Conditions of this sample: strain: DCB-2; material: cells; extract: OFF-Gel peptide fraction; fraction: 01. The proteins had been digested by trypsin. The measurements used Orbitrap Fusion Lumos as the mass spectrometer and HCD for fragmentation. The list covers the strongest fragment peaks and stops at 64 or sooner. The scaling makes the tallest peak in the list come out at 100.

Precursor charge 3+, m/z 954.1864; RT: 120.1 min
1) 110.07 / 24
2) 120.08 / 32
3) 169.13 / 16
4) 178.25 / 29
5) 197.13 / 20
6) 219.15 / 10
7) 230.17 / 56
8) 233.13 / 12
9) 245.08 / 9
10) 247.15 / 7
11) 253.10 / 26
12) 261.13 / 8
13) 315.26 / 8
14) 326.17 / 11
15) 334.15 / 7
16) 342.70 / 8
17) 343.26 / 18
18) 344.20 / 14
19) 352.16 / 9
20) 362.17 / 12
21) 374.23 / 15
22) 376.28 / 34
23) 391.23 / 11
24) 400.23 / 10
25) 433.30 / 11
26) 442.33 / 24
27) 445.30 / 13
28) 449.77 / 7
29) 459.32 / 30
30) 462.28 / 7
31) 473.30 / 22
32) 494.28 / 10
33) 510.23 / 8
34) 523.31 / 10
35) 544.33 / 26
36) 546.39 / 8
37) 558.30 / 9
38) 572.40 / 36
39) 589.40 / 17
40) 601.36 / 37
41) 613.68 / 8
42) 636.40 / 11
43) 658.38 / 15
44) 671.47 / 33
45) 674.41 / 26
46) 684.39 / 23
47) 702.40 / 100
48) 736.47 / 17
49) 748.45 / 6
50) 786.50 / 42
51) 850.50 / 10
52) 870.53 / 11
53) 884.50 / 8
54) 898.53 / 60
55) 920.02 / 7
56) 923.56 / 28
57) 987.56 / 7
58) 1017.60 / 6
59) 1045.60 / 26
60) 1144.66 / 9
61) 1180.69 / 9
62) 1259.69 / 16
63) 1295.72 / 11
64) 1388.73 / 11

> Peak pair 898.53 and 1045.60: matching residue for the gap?
The gap equals 147.07 and corresponds to phenylalanine (F), which has a residue mass of 147.07.

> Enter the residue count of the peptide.
The peptide has 23 residues.

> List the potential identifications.
[TMT6plex]-GSVAGTPVFVDEIDSGIHDVLM[Oxidation]K[TMT6plex]
ID confidence: confident

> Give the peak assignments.
- 110.07: imm H
- 120.08: imm F
- 169.13: internal PV-CO
- 197.13: internal PV
- 219.15: internal VF-CO
- 230.17: intact tag
- 245.08: internal DE
- 247.15: internal VF
- 253.10: internal HD
- 344.20: internal PVF
- 352.16: internal HDV
- 362.17: internal FVD
- 374.23: b2
- 376.28: y1
- 445.30: a3
- 459.32: y2-CH4SO
- 462.28: y6-CH4SO++
- 473.30: b3
- 494.28: y6++
- 523.31: y2
- 544.33: b4
- 558.30: internal PVFVD
- 572.40: y3-CH4SO
- 601.36: b5
- 636.40: y3
- 671.47: y4-CH4SO
- 674.41: a6
- 684.39: b6-H2O
- 702.40: b6
- 786.50: y5-CH4SO
- 850.50: y5
- 870.53: a8
- 898.53: b8
- 923.56: y6-CH4SO
- 987.56: y6
- 1017.60: a9
- 1045.60: b9
- 1144.66: b10
- 1180.69: y9-CH4SO
- 1259.69: b11
- 1295.72: y10-CH4SO
- 1388.73: b12